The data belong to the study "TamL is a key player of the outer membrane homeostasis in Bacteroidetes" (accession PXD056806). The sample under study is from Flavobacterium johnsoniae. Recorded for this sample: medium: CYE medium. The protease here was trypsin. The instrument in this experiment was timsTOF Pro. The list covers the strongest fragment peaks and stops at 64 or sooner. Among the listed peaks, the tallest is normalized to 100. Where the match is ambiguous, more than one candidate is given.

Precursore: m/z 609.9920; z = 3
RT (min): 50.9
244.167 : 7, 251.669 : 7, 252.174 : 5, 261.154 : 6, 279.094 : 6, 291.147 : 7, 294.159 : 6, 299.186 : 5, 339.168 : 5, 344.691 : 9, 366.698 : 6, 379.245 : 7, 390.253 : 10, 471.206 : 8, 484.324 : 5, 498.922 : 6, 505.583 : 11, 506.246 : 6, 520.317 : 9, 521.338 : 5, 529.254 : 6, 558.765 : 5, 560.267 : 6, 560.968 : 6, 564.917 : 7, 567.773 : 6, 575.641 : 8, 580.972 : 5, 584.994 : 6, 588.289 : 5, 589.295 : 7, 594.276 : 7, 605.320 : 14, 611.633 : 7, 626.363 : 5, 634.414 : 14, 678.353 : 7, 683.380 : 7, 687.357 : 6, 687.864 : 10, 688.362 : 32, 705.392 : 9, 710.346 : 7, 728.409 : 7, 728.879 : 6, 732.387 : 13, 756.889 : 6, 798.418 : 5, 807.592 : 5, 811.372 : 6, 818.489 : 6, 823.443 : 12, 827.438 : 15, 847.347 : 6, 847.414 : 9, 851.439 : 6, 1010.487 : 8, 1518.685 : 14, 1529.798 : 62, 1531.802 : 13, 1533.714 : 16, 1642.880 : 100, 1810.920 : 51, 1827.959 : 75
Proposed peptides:
1) ANIGVHIIYDDDIKNK (possible, 50%)
2) ANIGVHLIYDDDIKNK (possible, 50%)
The sequence fits with Ile and with Leu.
Precursor neutral mass: 1826.954 Da
Assigned peaks for the first candidate:
y4^2	251.669
y2	261.154
b4-17	339.168
b7-17^2	344.691
y6^2	366.698
y4-18	484.324
y11-18^2	678.353
y11^2	687.357
y6	732.387
y13-17^2	756.889
b8	818.489
y7	847.414
y8	1010.487
y13	1529.798
y14	1642.880
p	1827.959